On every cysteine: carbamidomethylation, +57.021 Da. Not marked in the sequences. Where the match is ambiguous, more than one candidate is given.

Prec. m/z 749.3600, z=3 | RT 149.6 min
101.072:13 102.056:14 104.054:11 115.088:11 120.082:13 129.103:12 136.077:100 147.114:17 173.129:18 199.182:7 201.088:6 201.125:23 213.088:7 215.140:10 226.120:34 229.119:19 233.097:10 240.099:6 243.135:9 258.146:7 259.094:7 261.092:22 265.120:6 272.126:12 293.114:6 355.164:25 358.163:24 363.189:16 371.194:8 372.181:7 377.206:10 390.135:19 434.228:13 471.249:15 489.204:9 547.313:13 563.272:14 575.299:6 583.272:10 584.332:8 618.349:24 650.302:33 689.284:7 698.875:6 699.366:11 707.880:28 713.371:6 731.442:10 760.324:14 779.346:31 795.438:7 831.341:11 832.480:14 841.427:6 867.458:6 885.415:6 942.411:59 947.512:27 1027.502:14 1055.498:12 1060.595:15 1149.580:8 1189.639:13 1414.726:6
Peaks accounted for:
m/z 147.114: y1 +K
m/z 363.189: y3 +SE
m/z 434.228: y4 +A
m/z 547.313: y5 +L
m/z 618.349: y6 +A
m/z 731.442: y7 +I
m/z 832.480: y8 +T
m/z 947.512: y9 +D
m/z 1060.595: y10 +L
m/z 1189.639: y11 +E
m/z 707.880: y13(2+) +PQ
m/z 261.092: b2 +ME
m/z 390.135: b3 +E
m/z 489.204: b4 +V
m/z 689.284: b6 +AE
m/z 760.324: b7 +A
m/z 129.103: y1-18
m/z 258.146: y2-18
m/z 698.875: y13-18(2+)
m/z 699.366: y13-17(2+)
m/z 233.097: a2
m/z 272.126: int(AEA)
m/z 355.164: int(PQE)
m/z 371.194: int(QEL)
m/z 583.272: int(PQELD)
m/z 101.072: immonium Q
m/z 102.056: immonium E
m/z 104.054: immonium M
Putative peptide: MEEVAEAAPQELDTIALASEK isolated at M+1 [high]
Modified residues: none; Chemical formula: C95H157N23O37S; Explained intensity: 41%; Bond coverage: 16 of 20; Source protein: Pseudouridylate synthase RPUSD2 (RPUSD2, Q8IZ73); Residues: 464-484
Likely co-fragmented peptide: VEEILEQADYLYESGETEK, 3+, precursor 749.02. Ions: b2 229.119, b3 358.163, y3 377.206, b4 471.249, y5 563.272, b5 584.332, y6 650.302, b6 713.371, y7 779.346, y8 942.411, b9 1027.502, y9 1055.498

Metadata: The origin of the sample is Homo sapiens. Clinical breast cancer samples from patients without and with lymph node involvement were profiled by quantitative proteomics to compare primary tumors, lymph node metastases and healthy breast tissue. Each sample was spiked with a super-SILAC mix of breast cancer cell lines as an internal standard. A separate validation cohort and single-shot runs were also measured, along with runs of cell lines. Sample conditions: strain: HMEC; material: cell line. The proteins had been digested by trypsin. Dissociation method: HCD.